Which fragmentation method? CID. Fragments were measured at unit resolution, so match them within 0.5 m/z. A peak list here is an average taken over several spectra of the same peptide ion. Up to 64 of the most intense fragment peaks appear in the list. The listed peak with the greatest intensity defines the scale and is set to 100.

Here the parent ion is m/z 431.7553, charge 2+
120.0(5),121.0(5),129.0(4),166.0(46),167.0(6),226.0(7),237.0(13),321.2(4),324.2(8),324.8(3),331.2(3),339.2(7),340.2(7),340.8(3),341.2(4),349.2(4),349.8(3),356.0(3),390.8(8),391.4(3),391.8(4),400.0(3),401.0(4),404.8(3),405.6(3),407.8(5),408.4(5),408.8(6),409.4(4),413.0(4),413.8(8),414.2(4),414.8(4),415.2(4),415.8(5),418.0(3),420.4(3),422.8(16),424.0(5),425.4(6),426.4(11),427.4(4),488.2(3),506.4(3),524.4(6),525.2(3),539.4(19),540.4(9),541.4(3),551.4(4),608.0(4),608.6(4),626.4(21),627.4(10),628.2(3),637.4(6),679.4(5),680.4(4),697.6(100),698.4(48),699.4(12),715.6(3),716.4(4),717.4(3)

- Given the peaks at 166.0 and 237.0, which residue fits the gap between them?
  Gap 71.0: alanine (A), residue mass 71.0.

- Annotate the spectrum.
  - y1+, 166.0
- y2+, 237.0
- b3-H2O+, 321.2
- y3+, 324.2
- b3+, 339.2
- b4-H2O+, 408.4
- p-H2O++, 422.8
- b4+, 426.4
- b4+ M+1, 427.4
- y5-H2O+, 506.4
- y5+, 524.4
- b5+, 539.4
- b5+ M+1, 540.4
- b6+, 626.4
- b6+ M+1, 627.4
- y6+, 637.4
- b7-H2O+, 679.4
- b7+, 697.6
- b7+ M+1, 698.4
- y7-H2O+, 716.4

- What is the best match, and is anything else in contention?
  - KPLSLSAF	very high, 99%

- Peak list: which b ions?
  b3, b4, b5, b6 and b7.

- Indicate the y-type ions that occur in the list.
  y1, y2, y3, y5 and y6.

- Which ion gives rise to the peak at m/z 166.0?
  m/z 166.0 is identified as y1+, representing the last residue (F), charge 1+.